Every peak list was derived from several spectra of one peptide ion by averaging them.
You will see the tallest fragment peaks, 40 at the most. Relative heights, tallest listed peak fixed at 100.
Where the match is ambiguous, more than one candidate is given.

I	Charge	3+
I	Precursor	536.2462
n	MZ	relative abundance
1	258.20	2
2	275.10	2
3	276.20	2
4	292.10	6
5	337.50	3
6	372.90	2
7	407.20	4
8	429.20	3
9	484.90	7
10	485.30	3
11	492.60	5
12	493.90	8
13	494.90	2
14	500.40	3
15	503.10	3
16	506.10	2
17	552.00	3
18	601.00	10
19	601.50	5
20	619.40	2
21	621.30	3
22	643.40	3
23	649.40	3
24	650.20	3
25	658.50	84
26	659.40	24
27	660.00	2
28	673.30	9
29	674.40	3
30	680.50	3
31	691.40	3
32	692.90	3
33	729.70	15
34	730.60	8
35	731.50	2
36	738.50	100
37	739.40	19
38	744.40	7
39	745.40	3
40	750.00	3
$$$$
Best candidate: MC(+57.02)DVDELAHFIEK
Probability correct: 99%
Modifications: carbamidomethylation on C2; Chemical formula: C69H107N17O23S2; Calculated monoisotopic mass: 1605.7167 Da; Protein: ATP-dependent 6-phosphofructokinase isozyme 1 (pfkA, P0A796); Location: 225-237; Taxon: Escherichia coli
Peaks accounted for: y2-H2O = 258.20 | y2 = 276.20 | b2 = 292.10 | y6++ = 372.90 | b3 = 407.20 | y8++ = 493.90 | b4 = 506.10 | y10++ or b10-H2O++ = 601.00 | b5 = 621.30 | y11++ = 658.50 | y5 = 673.30 | y5 iso1 = 674.40 | y12-H2O++ or y12-NH3++ = 729.70 | y12++ = 738.50 | y6 = 744.40 | y6 iso1 = 745.40

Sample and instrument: Sampled organism(s): Escherichia coli. Peptides were fragmented with CID. Expect fragment mass errors of up to 0.5 m/z.